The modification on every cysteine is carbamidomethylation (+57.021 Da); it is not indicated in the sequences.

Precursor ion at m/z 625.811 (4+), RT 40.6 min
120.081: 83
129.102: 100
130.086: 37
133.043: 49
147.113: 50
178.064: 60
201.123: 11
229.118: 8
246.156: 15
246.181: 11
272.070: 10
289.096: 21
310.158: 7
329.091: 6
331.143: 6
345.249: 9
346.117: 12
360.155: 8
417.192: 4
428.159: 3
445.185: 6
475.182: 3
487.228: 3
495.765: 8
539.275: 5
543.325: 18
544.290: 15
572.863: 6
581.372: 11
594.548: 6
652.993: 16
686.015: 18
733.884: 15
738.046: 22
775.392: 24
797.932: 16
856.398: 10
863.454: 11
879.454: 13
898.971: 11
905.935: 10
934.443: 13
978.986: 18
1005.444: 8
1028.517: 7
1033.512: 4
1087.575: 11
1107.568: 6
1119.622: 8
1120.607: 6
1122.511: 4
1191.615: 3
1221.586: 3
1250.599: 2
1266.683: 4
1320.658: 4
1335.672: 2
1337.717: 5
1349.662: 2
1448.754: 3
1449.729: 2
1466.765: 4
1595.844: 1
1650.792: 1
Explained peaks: immonium F at 120.081 | y(1)-H2O at 129.102 | y(1)-NH3 at 130.086 | a(1) at 133.043 | y(1) at 147.113 | y(2) at 246.181 | b(2)-NH3 at 272.070 | b(2) at 289.096 | b(3)-NH3 at 329.091 | internal VCA at 331.143 | y(3) at 345.249 | b(3) at 346.117 | a(4) at 417.192 | b(4)-NH3 at 428.159 | b(4) at 445.185 | y(17) 3+ at 652.993 | y(18) 3+ at 686.015 | y(13) 2+ at 733.884 | y(20) 3+ at 738.046 | y(14) 2+ at 797.932 | y(15) 2+ at 863.454 | y(16) 2+ at 898.971 | y(17) 2+ at 978.986 | y(18) 2+ at 1028.517 | y(10) at 1119.622 | y(11) at 1266.683 | y(12) at 1337.717 | y(13)-H2O at 1448.754 | y(13)-NH3 at 1449.729 | y(13) at 1466.765
Candidates:
- CQGVVCAMKEAFGFIERGDVVK (confidence 99%)
PTMs: only the fixed ones
Intensity explained: 65%
Bond coverage: 14 of 21
Species: Homo sapiens
Measured neutral mass: 2499.215 Da
Residues whose order the peaks leave open: C1-Q2, G13-D19

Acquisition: The sample material stems from Homo sapiens. Proteolysis: trypsin. Fragment ions were generated by HCD.